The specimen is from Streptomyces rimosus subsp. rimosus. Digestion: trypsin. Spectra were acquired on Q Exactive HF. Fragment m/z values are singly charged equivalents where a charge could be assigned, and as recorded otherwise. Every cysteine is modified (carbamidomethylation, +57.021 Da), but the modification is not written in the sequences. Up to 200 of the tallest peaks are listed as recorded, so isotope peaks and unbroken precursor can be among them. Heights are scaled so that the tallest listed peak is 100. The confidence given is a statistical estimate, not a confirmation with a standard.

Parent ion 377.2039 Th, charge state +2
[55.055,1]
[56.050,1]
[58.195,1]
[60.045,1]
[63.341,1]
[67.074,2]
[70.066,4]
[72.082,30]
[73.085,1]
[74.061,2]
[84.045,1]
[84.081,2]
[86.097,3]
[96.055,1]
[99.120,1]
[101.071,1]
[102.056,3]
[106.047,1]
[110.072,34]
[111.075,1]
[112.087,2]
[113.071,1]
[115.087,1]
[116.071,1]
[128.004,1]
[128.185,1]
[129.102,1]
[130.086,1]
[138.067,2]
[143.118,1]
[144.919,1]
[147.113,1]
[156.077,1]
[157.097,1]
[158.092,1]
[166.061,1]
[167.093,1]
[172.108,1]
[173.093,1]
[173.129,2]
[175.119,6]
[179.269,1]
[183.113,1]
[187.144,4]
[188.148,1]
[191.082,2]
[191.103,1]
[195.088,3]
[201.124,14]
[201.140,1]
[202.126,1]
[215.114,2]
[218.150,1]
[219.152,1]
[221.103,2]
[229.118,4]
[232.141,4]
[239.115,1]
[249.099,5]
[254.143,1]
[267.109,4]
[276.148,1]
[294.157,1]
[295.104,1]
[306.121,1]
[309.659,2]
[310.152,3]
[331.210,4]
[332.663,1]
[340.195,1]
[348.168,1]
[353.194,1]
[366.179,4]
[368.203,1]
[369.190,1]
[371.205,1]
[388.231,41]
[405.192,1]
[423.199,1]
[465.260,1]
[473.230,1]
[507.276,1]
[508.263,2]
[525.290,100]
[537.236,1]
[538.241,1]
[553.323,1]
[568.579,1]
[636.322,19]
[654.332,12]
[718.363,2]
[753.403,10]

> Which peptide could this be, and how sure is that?
VEHGVGR
Match confidence: 99%

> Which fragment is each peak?
imm V 72.08
imm V iso1 73.09
imm E-H2O 84.05
imm E 102.06
imm H 110.07
imm H iso1 111.08
imm R-NH3 112.09
internal GV-CO 129.10
internal GV 157.10
y1-NH3 158.09
internal HG-CO 167.09
y1 175.12
internal HG 195.09
a2 201.12
a2 iso1 202.13
y2-NH3 215.11
b2 229.12
y2 232.14
internal EH-CO 239.12
internal EH-H2O 249.10
internal EH 267.11
internal HGV 294.16
y3 331.21
b3-H2O 348.17
b3 366.18
precursor-H2O^2 368.20
y4-NH3 371.21
y4 388.23
b4-H2O 405.19
b4 423.20
y5-NH3 508.26
y5 525.29
y6-H2O 636.32
y6 654.33
precursor 753.40

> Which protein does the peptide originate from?
Phosphoglyceromutase (SRIMR7_32060, A0ABY3Z917), residues 157 to 163.

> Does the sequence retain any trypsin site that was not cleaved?
It has none.

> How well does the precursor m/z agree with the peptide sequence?
Computed m/z 377.2037, giving +0.4 ppm error.